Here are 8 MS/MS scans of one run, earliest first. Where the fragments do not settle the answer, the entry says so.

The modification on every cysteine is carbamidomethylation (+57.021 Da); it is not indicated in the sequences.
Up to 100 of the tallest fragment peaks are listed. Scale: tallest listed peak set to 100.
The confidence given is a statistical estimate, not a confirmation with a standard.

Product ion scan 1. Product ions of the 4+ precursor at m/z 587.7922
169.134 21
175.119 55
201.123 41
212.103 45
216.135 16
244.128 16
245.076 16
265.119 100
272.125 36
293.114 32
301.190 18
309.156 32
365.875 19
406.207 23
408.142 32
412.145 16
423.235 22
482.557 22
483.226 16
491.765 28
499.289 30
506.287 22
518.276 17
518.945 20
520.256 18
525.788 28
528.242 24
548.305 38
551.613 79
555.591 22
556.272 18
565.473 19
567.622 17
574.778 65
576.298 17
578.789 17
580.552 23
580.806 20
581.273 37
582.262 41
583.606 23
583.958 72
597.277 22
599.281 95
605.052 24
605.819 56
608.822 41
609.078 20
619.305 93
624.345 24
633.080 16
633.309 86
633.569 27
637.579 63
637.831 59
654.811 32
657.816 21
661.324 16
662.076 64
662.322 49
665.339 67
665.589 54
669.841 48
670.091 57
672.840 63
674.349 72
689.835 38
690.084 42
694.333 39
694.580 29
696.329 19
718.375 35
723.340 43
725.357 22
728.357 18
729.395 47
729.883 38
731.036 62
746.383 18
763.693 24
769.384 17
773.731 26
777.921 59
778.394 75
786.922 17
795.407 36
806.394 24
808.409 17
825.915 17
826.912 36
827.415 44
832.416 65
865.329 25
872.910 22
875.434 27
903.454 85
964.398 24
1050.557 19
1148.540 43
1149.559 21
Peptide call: QGQDVAPPPNPVPQRTS(+79.97)PTGPK 0.75; QGQDVAPPPNPVPQRT(+79.97)SPTGPK 0.15
Positional isomers that this scan does not fully resolve.
Organism: Mus musculus
Neutral mass: 2347.140 Da
What each peak is for the first candidate: 301.190 [y3] | 309.156 [internal PPN] | 406.207 [internal PPPN] | 412.145 [b4-NH3] | 499.289 [y5] | 525.788 [y10-H3PO4 2+] | 528.242 [b5] | 551.613 [y15 3+] | 574.778 [y10 2+] | 581.273 [b6-H2O] | 582.262 [b6-NH3] | 583.958 [y16 3+] | 599.281 [b6] | 672.840 [y12 2+] | 696.329 [b7] | 729.395 [y14-H3PO4 2+] | 769.384 [y14-H2O 2+] | 777.921 [y15-H3PO4 2+] | 778.394 [y14 2+] | 826.912 [y15 2+] | 827.415 [y15 2+ iso1] | 875.434 [y16 2+] | 1050.557 [y10-H3PO4] | 1148.540 [y10]

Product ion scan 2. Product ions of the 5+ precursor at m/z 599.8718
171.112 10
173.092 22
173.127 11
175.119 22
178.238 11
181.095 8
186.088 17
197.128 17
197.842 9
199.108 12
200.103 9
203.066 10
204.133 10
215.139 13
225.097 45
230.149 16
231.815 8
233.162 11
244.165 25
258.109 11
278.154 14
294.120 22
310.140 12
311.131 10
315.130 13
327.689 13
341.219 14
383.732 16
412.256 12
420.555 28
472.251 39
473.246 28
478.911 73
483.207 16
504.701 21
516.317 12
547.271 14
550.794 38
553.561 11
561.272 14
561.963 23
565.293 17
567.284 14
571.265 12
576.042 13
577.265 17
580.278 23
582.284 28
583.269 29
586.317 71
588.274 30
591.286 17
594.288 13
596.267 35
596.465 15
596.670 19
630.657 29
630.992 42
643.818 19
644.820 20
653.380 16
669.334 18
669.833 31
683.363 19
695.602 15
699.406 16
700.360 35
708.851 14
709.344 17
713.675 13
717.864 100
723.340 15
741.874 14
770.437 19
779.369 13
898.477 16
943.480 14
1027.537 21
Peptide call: SHS(+79.97)PTHT(+79.97)PTPETKPPTEDELHQQIK 0.45; SHS(+79.97)PTHTPT(+79.97)PETKPPTEDELHQQIK 0.20; SHS(+79.97)PT(+79.97)HTPTPETKPPTEDELHQQIK 0.10; SHSPTHT(+79.97)PT(+79.97)PETKPPTEDELHQQIK 0.05; none of these 0.20
Positional isomers that this scan does not fully resolve.
Organism: Mus musculus
Neutral mass: 2994.323 Da
What each peak is for the first candidate: 225.097 [b2] | 294.120 [b3-H3PO4] | 383.732 [y6 2+] | 478.911 [y12 3+] | 504.701 [b9-H3PO4 2+] | 516.317 [y4] | 553.561 [b14 3+] | 561.272 [y9-H2O 2+] | 580.278 [prec-H3PO4 5+] | 596.267 [prec-H2O 5+] | 596.465 [prec-NH3 5+] | 596.670 [prec-NH3 5+ iso1] | 630.657 [y16 3+] | 630.992 [y16 3+ iso1] | 653.380 [y5] | 669.334 [y11 2+] | 708.851 [y12-H2O 2+] | 709.344 [y12-NH3 2+] | 717.864 [y12 2+]

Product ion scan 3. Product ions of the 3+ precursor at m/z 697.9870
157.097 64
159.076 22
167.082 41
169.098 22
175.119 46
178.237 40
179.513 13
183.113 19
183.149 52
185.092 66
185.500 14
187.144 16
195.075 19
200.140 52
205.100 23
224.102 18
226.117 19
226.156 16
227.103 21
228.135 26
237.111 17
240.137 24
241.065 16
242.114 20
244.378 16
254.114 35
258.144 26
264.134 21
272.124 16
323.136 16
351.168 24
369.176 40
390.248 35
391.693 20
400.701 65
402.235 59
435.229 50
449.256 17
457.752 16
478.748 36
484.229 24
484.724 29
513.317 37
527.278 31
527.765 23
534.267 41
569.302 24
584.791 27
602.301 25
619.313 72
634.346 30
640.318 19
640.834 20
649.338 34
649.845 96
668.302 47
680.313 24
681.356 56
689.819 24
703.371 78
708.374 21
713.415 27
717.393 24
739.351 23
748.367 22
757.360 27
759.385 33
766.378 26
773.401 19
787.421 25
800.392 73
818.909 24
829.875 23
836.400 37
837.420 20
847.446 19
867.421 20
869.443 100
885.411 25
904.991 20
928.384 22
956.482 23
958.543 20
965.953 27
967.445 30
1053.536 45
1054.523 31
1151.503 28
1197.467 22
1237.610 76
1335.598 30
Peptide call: MGPSSSPIPSPSPS(+79.97)PTDSKR 0.90
Calculated mass: 2090.9344 Da
Precursor error: +2.3 ppm
Cleavages seen: 5 of 19
Organism: Mus musculus
Neutral mass: 2090.939 Da
What each peak is: 175.119 [y1] | 224.102 [internal GPS-H2O] | 242.114 [internal GPS] | 254.114 [internal PSS-H2O] | 272.124 [internal PSS] | 369.176 [internal PSPS] | 390.248 [y3] | 435.229 [y8-H3PO4 2+] | 478.748 [y9-H3PO4 2+] | 527.278 [y10-H3PO4 2+] | 619.313 [y12-H3PO4 2+] | 668.302 [y12 2+] | 703.371 [y6] | 739.351 [b8-H2O] | 757.360 [b8] | 836.400 [b9-H2O] | 869.443 [y8-H3PO4] | 956.482 [y9-H3PO4] | 1053.536 [y10-H3PO4] | 1151.503 [y10] | 1237.610 [y12-H3PO4] | 1335.598 [y12]

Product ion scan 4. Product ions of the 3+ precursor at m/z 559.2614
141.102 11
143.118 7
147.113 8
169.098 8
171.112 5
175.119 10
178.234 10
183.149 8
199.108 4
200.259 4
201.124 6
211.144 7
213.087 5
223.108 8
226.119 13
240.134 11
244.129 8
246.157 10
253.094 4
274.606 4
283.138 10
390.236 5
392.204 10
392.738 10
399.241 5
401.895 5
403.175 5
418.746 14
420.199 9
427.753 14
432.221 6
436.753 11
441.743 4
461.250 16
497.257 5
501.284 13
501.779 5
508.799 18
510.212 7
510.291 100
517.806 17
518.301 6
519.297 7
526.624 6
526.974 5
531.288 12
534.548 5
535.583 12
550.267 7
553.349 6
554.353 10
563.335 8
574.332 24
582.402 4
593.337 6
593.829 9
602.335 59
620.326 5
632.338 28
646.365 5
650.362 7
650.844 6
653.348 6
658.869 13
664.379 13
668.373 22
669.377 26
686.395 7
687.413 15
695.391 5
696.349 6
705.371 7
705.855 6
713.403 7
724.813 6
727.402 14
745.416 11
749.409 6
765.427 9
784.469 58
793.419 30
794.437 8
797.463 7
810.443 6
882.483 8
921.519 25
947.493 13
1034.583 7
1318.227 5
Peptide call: APTS(+79.97)DEIHITVGEAR 0.50; APT(+79.97)SDEIHITVGEAR 0.40
Positional isomers that this scan does not fully resolve.
Organism: Mus musculus
Neutral mass: 1674.762 Da
What each peak is for the first candidate: 141.102 [a2] | 169.098 [b2] | 175.119 [y1] | 246.157 [y2] | 432.221 [y4] | 441.743 [y8 2+] | 531.288 [y5] | 535.583 [y14 3+] | 620.326 [y11 2+] | 632.338 [y6] | 727.402 [y7-H2O] | 745.416 [y7] | 882.483 [y8]

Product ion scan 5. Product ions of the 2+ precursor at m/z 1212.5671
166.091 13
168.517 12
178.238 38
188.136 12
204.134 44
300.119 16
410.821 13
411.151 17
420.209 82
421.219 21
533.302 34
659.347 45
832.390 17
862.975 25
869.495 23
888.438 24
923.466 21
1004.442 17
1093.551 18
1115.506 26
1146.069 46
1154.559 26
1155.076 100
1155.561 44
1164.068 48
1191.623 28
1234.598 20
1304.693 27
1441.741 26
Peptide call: ESTES(+79.97)SPGKHLVTSEELISEGK 0.35; ESTESS(+79.97)PGKHLVTSEELISEGK 0.30; ES(+79.97)TESSPGKHLVTSEELISEGK 0.15; EST(+79.97)ESSPGKHLVTSEELISEGK 0.15
Positional isomers that this scan does not fully resolve.
Organism: Mus musculus
Neutral mass: 2423.120 Da
What each peak is for the first candidate: 204.134 [y2] | 300.119 [b3-H2O] | 420.209 [y4] | 533.302 [y5] | 1191.623 [y11] | 1234.598 [b12-H3PO4] | 1304.693 [y12] | 1441.741 [y13]

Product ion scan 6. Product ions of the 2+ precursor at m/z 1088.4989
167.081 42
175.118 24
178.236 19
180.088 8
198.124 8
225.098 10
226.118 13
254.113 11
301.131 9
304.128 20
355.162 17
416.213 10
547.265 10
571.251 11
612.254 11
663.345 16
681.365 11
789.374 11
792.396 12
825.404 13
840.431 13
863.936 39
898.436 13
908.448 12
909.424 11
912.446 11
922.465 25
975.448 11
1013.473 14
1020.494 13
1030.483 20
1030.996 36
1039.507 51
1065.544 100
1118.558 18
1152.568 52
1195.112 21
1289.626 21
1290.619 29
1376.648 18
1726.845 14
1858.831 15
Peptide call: SFS(+79.97)LGDLSHSPQTAQHVER 0.50; S(+79.97)FSLGDLSHSPQTAQHVER 0.40
Positional isomers that this scan does not fully resolve.
Organism: Mus musculus
Neutral mass: 2174.983 Da
What each peak is for the first candidate: 175.118 [y1] | 198.124 [internal PQ-CO] | 225.098 [internal SH] | 226.118 [internal PQ] | 304.128 [b3-H3PO4] | 789.374 [b8-H3PO4] | 840.431 [y7] | 922.465 [y17-H3PO4 2+] | 1013.473 [b10-H3PO4] | 1039.507 [prec-H3PO4 2+] | 1065.544 [y9] | 1152.568 [y10] | 1289.626 [y11] | 1290.619 [y11 iso1] | 1376.648 [y12]

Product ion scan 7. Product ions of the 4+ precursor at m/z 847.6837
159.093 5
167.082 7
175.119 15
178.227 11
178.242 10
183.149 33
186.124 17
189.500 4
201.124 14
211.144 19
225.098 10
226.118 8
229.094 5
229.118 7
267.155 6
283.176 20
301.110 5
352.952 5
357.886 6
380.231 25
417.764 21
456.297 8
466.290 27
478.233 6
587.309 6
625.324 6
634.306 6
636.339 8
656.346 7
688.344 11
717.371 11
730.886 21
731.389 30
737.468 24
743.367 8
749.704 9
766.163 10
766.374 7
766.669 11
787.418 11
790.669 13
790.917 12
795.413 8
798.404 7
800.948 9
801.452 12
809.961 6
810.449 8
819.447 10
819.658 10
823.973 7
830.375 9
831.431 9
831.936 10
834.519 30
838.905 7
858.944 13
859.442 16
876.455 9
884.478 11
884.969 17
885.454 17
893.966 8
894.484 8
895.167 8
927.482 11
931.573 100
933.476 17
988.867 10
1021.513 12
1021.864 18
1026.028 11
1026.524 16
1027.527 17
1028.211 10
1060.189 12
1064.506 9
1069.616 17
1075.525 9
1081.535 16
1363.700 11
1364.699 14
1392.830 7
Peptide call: LPPGKPGVGDVSRPFS(+79.97)PPIHSSS(+79.97)PPPIAPLAR 0.45; LPPGKPGVGDVSRPFS(+79.97)PPIHS(+79.97)SSPPPIAPLAR 0.30; LPPGKPGVGDVSRPFS(+79.97)PPIHSS(+79.97)SPPPIAPLAR 0.10; none of these 0.15
Positional isomers that this scan does not fully resolve.
Organism: Mus musculus
Neutral mass: 3386.706 Da
What each peak is for the first candidate: 175.119 [y1] | 183.149 [a2] | 211.144 [b2] | 283.176 [internal PGK] | 380.231 [internal PPGK] | 417.764 [y8 2+] | 456.297 [y4] | 466.290 [y9 2+] | 737.468 [y7] | 809.961 [y16-H3PO4 2+] | 834.519 [y8] | 858.944 [y16 2+] | 859.442 [y16 2+ iso1] | 884.478 [b18-H3PO4 2+] | 931.573 [y9] | 933.476 [b18 2+] | 1064.506 [y19 2+] | 1081.535 [y10-NH3]

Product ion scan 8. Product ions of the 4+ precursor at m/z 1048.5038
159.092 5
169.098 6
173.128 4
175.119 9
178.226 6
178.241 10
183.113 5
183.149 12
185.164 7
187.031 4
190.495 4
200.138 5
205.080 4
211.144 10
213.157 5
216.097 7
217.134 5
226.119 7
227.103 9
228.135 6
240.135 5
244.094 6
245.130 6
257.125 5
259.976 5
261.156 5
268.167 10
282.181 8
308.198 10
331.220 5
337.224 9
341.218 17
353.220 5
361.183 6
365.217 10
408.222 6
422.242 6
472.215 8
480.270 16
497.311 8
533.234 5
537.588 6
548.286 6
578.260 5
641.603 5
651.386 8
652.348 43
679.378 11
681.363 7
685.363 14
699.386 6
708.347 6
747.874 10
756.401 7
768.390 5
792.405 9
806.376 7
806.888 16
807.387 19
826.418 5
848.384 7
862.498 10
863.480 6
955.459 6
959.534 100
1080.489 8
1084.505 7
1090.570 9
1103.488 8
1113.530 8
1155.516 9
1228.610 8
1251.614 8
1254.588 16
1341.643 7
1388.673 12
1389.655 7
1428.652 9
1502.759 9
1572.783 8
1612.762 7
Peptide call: SQQQKPEEEAVSSSQS(+79.97)PTATEIPGPLGSGLMPPLPFFNK 0.60; SQQQKPEEEAVSSS(+79.97)QSPTATEIPGPLGSGLMPPLPFFNK 0.10; SQQQKPEEEAVSSSQSPT(+79.97)ATEIPGPLGSGLMPPLPFFNK 0.05; SQQQKPEEEAVSSSQSPTATEIPGPLGS(+79.97)GLMPPLPFFNK 0.05; none of these 0.20
Positional isomers that this scan does not fully resolve.
Neutral mass: 4189.986 Da
What each peak is for the first candidate: 216.097 [b2] | 261.156 [y2] | 268.167 [internal IPG] | 308.198 [internal PPL] | 365.217 [internal IPGP] | 408.222 [y3] | 422.242 [internal PGPLG] | 472.215 [b4] | 480.270 [y8 2+] | 578.260 [b10 2+] | 652.348 [y5] | 699.386 [internal PPLPFF] | 826.418 [b7] | 862.498 [y7] | 955.459 [b8] | 959.534 [y8] | 1084.505 [b9] | 1090.570 [y9] | 1155.516 [b10] | 1254.588 [b11] | 1341.643 [b12] | 1428.652 [b13]

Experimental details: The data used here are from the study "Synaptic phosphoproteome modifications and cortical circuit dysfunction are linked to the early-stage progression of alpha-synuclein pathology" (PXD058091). The specimen is from Mus musculus. Sample details: strain: C57; material: sensorimotor cortex homogenate; treatment: monomeric alpha-synuclein (control); time: 3 months post-injection; extract: phosphopeptide enrichment (PolyMAC). Peptides were generated by digestion with trypsin. Fragment spectra were generated by HCD and measured on Orbitrap Fusion Lumos.